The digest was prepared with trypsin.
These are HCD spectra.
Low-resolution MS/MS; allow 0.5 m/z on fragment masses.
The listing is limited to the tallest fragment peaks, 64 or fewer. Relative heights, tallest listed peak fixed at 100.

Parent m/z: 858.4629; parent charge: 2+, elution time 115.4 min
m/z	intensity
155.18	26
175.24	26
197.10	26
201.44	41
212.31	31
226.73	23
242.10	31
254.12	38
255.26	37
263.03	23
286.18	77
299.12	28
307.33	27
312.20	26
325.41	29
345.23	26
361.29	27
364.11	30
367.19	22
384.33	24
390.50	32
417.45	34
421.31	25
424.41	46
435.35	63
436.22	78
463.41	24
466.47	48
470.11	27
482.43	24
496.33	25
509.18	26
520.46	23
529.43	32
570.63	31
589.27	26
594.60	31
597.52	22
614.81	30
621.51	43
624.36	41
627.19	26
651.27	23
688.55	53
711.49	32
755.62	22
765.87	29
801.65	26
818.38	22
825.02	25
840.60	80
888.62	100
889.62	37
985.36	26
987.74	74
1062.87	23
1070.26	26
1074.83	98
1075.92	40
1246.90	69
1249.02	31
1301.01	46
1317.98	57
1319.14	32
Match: GLDLATASVSLVEDVAR
Match probability: 99%
Explained intensity: 32%
Bond coverage: 11 of 16
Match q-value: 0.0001
Species: Deinococcus radiodurans
Precursor neutral mass: 1714.911 Da
Residues the ladder does not order: G1-D3, T6-A7, E13-D14, V15-A16
Peak assignments: {"y1": 175.24, "b3": 286.18, "y3": 345.23, "y5": 589.27, "y6": 688.55, "y7": 801.65, "y8": 888.62, "y8 iso1": 889.62, "y9": 987.74, "y10": 1074.83, "y10 iso1": 1075.92, "y12": 1246.90, "y13": 1317.98, "y13 iso1": 1319.14}